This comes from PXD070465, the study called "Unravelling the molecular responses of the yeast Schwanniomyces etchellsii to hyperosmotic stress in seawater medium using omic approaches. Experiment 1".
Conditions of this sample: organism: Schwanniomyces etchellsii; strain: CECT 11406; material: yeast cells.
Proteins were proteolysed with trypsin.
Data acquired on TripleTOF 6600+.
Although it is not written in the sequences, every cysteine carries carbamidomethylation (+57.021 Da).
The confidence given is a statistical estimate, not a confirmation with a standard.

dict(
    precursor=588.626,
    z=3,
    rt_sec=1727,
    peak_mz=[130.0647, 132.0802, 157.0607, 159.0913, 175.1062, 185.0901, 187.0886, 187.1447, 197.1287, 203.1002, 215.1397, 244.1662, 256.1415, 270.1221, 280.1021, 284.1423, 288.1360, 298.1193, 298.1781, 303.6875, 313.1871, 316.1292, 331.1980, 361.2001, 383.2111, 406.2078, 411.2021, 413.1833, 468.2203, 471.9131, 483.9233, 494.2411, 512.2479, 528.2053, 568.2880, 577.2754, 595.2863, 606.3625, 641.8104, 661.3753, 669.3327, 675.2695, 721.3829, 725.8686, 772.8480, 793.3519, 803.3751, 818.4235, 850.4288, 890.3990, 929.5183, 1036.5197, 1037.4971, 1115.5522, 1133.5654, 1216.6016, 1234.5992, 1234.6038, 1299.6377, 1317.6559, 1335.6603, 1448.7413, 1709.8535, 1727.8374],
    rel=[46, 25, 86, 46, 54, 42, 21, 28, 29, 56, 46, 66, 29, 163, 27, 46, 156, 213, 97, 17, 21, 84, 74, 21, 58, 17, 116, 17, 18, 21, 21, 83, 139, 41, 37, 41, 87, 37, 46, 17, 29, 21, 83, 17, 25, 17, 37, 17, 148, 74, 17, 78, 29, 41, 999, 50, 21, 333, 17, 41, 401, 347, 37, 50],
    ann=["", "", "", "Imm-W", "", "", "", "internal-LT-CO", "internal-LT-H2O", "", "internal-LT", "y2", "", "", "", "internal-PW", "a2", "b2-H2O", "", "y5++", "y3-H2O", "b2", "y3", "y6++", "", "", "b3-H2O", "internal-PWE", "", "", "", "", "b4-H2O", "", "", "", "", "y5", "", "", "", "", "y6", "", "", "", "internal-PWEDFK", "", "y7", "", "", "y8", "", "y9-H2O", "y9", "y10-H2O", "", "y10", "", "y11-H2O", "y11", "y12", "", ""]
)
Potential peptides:
#1 EWLTTPWEDFKSPK (very high, 99%)
Modifications: none
Molecular formula: C84H118N18O24
Cleavages seen: 10 of 13
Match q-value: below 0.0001
Neutral mass: 1762.856 Da
Stretches of unproven order: E1-W2, F10-K11, P13-K14